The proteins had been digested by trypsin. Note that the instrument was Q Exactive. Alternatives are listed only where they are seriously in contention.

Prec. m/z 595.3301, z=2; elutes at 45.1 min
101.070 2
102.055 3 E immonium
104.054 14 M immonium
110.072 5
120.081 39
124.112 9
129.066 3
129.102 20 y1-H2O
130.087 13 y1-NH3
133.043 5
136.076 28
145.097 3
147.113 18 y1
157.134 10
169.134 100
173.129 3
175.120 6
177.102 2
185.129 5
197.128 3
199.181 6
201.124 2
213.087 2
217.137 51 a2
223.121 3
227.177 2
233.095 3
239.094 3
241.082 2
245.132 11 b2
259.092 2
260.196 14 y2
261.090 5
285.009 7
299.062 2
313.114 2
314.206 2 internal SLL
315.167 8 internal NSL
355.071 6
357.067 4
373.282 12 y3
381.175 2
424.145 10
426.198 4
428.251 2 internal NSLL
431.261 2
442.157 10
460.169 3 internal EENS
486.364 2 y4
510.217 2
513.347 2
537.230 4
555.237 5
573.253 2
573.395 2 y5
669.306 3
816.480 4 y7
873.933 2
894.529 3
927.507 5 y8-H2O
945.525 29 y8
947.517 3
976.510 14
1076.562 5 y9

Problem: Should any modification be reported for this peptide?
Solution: No, none.

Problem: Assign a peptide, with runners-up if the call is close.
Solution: LMEENSLLLK [near certain, 99%]

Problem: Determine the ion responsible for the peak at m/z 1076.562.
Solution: m/z 1076.562 represents y9, namely the last 9 residues (MEENSLLLK), charge 1+.

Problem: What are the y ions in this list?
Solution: y1, y2, y3, y4, y5, y7, y8 and y9.

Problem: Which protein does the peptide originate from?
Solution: Band 7 domain-containing protein (TPE_1051, S5ZLU0, Treponema pedis), residues 318 to 327.

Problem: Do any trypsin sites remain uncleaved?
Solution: No.